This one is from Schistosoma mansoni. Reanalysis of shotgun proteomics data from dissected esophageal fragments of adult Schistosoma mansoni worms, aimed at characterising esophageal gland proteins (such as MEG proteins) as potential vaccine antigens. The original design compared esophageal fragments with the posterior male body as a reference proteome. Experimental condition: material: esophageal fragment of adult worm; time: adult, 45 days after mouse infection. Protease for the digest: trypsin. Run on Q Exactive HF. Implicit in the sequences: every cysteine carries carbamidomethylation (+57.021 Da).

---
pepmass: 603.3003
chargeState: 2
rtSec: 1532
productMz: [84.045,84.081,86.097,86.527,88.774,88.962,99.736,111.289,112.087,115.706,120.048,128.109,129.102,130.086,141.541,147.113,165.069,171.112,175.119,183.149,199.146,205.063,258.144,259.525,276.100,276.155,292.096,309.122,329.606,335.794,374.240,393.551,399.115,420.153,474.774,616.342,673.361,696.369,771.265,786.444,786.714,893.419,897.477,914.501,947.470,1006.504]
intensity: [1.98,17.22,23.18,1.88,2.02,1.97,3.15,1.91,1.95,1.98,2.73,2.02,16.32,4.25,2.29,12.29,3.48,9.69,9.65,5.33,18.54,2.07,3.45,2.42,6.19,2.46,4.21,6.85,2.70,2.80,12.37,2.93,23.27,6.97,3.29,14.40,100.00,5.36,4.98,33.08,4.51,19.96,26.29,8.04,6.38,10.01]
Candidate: SGM[Oxidation]QLGGGQGGLK (very high, 99%)
Formula: C48H84N16O18S
Theoretical neutral mass: 1204.5870 Da
Matched intensity: 65%
Bonds covered: 6 of 12
From protein: Coatomer subunit delta (A0A5K4F7M2)
Organism: Schistosoma mansoni
Observed mass: 1204.586 Da
Order not fixed by the main ion series: S1-M3, G7-Q9, G10-L12
Fragment matches: 147.113 [y1]; 374.240 [y4]; 616.342 [y7]; 673.361 [y8]; 786.444 [y9]; 914.501 [y10]; 292.096 [b3]; 420.153 [b4]; 129.102 [y1-H2O]; 130.086 [y1-NH3]; 897.477 [y10-NH3]; 171.112 [internal-LG]; 205.063 [internal-GM[Oxidation]]; 276.100 [internal-M[Oxidation]Q]; 84.045 [immonium Q-NH3]; 84.081 [immonium K-NH3]; 86.097 [immonium L/I]